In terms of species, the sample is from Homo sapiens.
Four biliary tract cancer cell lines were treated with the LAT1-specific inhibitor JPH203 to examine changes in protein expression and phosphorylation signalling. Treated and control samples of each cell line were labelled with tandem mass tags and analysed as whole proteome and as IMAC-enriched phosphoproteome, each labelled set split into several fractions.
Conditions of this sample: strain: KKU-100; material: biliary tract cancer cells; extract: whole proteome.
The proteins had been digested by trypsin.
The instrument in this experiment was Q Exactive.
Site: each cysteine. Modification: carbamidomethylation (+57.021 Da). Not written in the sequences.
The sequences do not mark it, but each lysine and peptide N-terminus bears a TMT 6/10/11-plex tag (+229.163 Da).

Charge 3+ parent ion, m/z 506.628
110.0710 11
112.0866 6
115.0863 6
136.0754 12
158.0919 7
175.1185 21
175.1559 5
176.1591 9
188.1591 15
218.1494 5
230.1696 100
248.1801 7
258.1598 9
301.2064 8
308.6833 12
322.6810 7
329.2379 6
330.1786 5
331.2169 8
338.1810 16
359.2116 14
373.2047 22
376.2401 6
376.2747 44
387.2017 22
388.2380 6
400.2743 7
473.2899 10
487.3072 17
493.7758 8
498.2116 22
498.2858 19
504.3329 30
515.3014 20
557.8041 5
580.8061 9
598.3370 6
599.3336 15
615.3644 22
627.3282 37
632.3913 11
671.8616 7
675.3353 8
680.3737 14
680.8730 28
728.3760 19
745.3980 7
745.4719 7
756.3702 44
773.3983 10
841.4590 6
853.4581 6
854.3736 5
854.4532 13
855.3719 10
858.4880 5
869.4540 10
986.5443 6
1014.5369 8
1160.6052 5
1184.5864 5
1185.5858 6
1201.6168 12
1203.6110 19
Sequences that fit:
- EREELQQK, confident
Modifications: only the fixed ones; Molecular formula: C59[13C]8H114N16[15N]2O21; Calculated monoisotopic mass: 1516.8615 Da; Cleavages seen: 7 of 7; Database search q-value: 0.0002; Protein: A-kinase anchor protein 13 (AKAP13, Q12802); Location: 2636-2643; Order taken from the database: none
Interpreted peaks:
110.0710 11 ?
112.0866 6 imm(R-NH3)
115.0863 6 ?
136.0754 12 ?
158.0919 7 ?
175.1185 21 ?
175.1559 5 ?
176.1591 9 ?
188.1591 15 ?
218.1494 5 ?
230.1696 100 tag ion
248.1801 7 ?
258.1598 9 b2^2+
301.2064 8 ?
308.6833 12 ?
322.6810 7 b3^2+
329.2379 6 ?
330.1786 5 ?
331.2169 8 a1
338.1810 16 ?
359.2116 14 b1
373.2047 22 ?
376.2401 6 ?
376.2747 44 y1
387.2017 22 b4^2+
388.2380 6 ?
400.2743 7 ?
473.2899 10 ?
487.3072 17 y2-NH3
493.7758 8 ?
498.2116 22 ?
498.2858 19 b2-NH3
504.3329 30 y2
515.3014 20 ?
557.8041 5 ?
580.8061 9 ?
598.3370 6 ?
599.3336 15 ?
615.3644 22 y3-NH3
627.3282 37 b3-NH3
632.3913 11 y3
671.8616 7 ?
675.3353 8 ?
680.3737 14 ?
680.8730 28 ?
728.3760 19 ?
745.3980 7 a4
745.4719 7 y4
756.3702 44 b4-NH3
773.3983 10 b4
841.4590 6 ?
853.4581 6 ?
854.3736 5 ?
854.4532 13 ?
855.3719 10 ?
858.4880 5 ?
869.4540 10 b5-NH3
986.5443 6 a6
1014.5369 8 b6
1160.6052 5 ?
1184.5864 5 ?
1185.5858 6 ?
1201.6168 12 ?
1203.6110 19 ?